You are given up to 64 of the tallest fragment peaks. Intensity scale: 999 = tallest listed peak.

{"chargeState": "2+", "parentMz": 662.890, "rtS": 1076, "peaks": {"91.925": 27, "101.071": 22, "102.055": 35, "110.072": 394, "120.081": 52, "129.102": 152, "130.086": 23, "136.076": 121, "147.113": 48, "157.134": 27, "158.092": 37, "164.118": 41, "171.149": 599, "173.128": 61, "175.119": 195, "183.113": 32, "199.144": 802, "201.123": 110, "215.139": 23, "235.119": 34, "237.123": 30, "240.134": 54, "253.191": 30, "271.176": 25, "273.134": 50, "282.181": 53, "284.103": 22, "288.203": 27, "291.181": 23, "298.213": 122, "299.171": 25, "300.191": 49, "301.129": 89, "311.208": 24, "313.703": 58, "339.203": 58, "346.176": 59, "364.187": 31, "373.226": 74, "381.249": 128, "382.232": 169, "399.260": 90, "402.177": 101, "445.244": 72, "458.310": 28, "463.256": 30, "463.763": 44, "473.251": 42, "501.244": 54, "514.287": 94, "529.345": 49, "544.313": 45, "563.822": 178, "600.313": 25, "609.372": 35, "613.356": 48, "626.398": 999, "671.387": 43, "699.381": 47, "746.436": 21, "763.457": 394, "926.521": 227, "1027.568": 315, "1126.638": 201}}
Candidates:
1. VVVTYHPAAVLR: secure, 99%
Mods: none
Explained intensity: 89%
Bond coverage: 10 of 11
Observed mass: 1323.765 Da
Order taken from the database: A9-V10
Assigned peaks: 626.398 y6, 199.144 b2, 171.149 a2, 110.072 imm H, 763.457 y7, 1027.568 y9, 926.521 y8, 1126.638 y10, 175.119 y1, 563.822 y10²⁺, 382.232 y7²⁺, 381.249 b4-H2O, 298.213 b3, 136.076 imm Y, 201.123 internal VT, 402.177 internal TYH, 514.287 y9²⁺, 399.260 b4, 301.129 internal YH, 173.128 internal VT-CO, 346.176 internal VTY-H2O, 313.703 y6²⁺, 339.203 internal PAAV, 501.244 internal VTYH, 240.134 internal PAA, 282.181 internal VVT-H2O, 273.134 internal YH-CO, 529.345 y5, 300.191 internal VVT, 613.356 y11²⁺, 699.381 b6, 544.313 b5-H2O, 463.763 y8²⁺, 671.387 a6, 158.092 y1-NH3, 609.372 y6-NH3, 235.119 internal HP, 183.113 internal VT-H2O, 364.187 internal VTY, 463.256 internal VVTY, 458.310 y4, 288.203 y2, 271.176 y2-NH3, 746.436 y7-NH3

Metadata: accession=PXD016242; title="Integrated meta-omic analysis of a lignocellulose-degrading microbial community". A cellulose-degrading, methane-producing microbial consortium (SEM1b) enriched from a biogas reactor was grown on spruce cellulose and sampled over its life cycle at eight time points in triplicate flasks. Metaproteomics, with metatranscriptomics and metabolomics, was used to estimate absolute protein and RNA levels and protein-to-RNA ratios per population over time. Protein cleavage by trypsin. How were the spectra acquired? On Q Exactive, using HCD.